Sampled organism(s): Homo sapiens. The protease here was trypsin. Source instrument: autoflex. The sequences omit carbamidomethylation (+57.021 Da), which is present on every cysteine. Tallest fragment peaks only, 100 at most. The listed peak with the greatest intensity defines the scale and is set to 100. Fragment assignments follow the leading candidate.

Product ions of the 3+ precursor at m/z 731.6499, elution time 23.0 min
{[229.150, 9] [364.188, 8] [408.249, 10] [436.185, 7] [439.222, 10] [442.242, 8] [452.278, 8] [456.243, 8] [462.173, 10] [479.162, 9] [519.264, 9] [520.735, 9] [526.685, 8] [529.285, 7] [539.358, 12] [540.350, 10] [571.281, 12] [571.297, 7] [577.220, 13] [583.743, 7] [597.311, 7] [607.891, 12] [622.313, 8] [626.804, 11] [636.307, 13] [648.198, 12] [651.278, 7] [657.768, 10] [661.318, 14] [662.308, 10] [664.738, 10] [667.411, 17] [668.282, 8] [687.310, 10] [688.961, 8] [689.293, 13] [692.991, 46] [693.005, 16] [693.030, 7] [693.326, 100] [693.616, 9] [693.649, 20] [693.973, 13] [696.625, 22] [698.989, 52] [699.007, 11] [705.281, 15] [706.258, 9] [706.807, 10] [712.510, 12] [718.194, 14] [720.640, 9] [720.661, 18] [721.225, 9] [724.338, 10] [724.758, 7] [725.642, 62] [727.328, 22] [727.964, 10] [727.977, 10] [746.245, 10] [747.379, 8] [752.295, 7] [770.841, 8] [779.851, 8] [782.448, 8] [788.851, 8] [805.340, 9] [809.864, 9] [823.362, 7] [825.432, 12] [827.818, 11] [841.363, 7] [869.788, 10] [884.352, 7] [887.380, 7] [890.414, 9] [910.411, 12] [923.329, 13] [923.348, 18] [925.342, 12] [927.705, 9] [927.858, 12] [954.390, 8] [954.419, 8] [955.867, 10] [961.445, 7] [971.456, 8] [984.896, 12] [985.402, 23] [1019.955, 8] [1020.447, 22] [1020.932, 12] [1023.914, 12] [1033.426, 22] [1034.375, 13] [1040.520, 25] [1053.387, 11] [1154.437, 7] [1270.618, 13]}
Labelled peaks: 923.348: y7, 462.173: y7++, 577.220: y9++ +TE, 706.258: y11++ +EE, 827.818: y14++ +AGD, 884.352: y15++ +L, 927.858: y16++ +S, 539.358: b5, 667.411: b7 +AG, 782.448: b8 +D, 456.243: b9++ +E, 1040.520: b10 +E, 571.297: b11++ +T, 1270.618: b12 +E, 779.851: b14++ +CQ, 823.362: b15++ +S, 954.419: y8-H3PO4, 1034.375: y8-H2O, 1023.914: y18-H2O++, 626.804: b12-H2O++, 770.841: b14-H2O++, 698.989: prec-H3PO4+++, 725.642: prec-H2O+++
Top hit: KPLSLAGDEETECQSS[Phospho]PKH
Est. probability: 0.80
Close rivals: KPLSLAGDEETECQS[Phospho]SPKH 0.20
The fragments leave the site open.
Protein match: tRNA 2'-phosphotransferase 1 (TRPT1, Q86TN4)